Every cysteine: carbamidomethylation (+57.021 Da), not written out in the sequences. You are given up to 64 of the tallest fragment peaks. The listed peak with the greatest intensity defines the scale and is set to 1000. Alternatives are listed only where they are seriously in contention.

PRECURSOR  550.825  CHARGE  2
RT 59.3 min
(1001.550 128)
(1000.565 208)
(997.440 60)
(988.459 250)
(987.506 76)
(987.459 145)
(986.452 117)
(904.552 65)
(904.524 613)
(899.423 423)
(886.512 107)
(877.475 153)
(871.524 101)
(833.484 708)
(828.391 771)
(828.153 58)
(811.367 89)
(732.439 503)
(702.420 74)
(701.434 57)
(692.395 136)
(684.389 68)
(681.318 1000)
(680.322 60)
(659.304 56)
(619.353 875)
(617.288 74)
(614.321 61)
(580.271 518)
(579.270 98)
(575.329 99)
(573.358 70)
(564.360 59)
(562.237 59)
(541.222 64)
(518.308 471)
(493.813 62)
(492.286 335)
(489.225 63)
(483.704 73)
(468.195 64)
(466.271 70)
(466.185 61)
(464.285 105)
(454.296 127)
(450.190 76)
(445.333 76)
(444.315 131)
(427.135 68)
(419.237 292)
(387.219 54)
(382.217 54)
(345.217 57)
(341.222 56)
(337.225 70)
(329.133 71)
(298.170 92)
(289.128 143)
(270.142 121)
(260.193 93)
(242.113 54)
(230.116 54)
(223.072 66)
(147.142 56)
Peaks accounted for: 270.142 is internal-PAT | 419.237 is y3 | 464.285 is b5-18 | 492.286 is y9-18^2+ | 518.308 is y4 | 619.353 is y5 | 732.439 is y6 | 833.484 is y7 | 886.512 is y8-18 | 904.524 is y8
Best hit: VPATITVPFR
Match confidence: 0.99
Modifications: none
Calculated monoisotopic mass: 1099.6390 Da
Matched intensity: 37%
Bond coverage: 6 of 9
Order not shown by the fragments: V1-P2, P8-R10

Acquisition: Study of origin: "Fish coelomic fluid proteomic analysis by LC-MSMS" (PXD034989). The digestion used trypsin. Which instrument? timsTOF Pro.